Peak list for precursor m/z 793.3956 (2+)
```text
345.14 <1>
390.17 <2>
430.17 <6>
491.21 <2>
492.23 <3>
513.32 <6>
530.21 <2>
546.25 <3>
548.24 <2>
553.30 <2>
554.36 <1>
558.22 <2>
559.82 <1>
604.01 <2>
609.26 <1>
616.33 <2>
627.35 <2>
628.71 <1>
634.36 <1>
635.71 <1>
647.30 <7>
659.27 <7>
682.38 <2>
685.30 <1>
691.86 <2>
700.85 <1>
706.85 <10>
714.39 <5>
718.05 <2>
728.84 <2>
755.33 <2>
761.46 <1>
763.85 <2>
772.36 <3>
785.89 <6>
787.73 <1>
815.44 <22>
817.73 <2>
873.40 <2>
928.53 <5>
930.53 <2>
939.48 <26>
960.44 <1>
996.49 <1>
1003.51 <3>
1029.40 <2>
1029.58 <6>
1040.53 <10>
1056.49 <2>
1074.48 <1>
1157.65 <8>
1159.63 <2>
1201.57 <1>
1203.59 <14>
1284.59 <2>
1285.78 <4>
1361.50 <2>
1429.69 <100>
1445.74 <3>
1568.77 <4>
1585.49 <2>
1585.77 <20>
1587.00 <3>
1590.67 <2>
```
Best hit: GVPEYTPPEETPAAK
Posterior probability: 0.90
PTMs: none | Formula: C71H108N16O25 | Theoretical neutral mass: 1584.7672 Da | Matched intensity: 53% | Species: Phytophthora nicotianae | Stretches of unproven order: G1-V2, P3-E4, P7-E9, E10-K15
Assigned peaks:
```text
345.14 <1> ?
390.17 <2> int PEY
430.17 <6> ?
491.21 <2> int PEYT
492.23 <3> ?
513.32 <6> ?
530.21 <2> ?
546.25 <3> b5
548.24 <2> ?
553.30 <2> ?
554.36 <1> ?
558.22 <2> ?
559.82 <1> ?
604.01 <2> ?
609.26 <1> ?
616.33 <2> y6
627.35 <2> ?
628.71 <1> ?
634.36 <1> ?
635.71 <1> ?
647.30 <7> b6
659.27 <7> ?
682.38 <2> ?
685.30 <1> ?
691.86 <2> ?
700.85 <1> ?
706.85 <10> ?
714.39 <5> ?
718.05 <2> ?
728.84 <2> ?
755.33 <2> ?
761.46 <1> ?
763.85 <2> ?
772.36 <3> ?
785.89 <6> ?
787.73 <1> ?
815.44 <22> ?
817.73 <2> ?
873.40 <2> ?
928.53 <5> ?
930.53 <2> ?
939.48 <26> y9
960.44 <1> ?
996.49 <1> ?
1003.51 <3> ?
1029.40 <2> ?
1029.58 <6> ?
1040.53 <10> y10
1056.49 <2> ?
1074.48 <1> ?
1157.65 <8> ?
1159.63 <2> ?
1201.57 <1> ?
1203.59 <14> y11
1284.59 <2> ?
1285.78 <4> ?
1361.50 <2> ?
1429.69 <100> y13
1445.74 <3> ?
1568.77 <4> ?
1585.49 <2> ?
1585.77 <20> parent
1587.00 <3> ?
1590.67 <2> ?
```

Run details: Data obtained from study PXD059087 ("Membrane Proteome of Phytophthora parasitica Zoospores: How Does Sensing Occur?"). Origin (species): Phytophthora nicotianae. The peptides come from proteins digested with trypsin. Analysis was carried out on timsTOF Pro.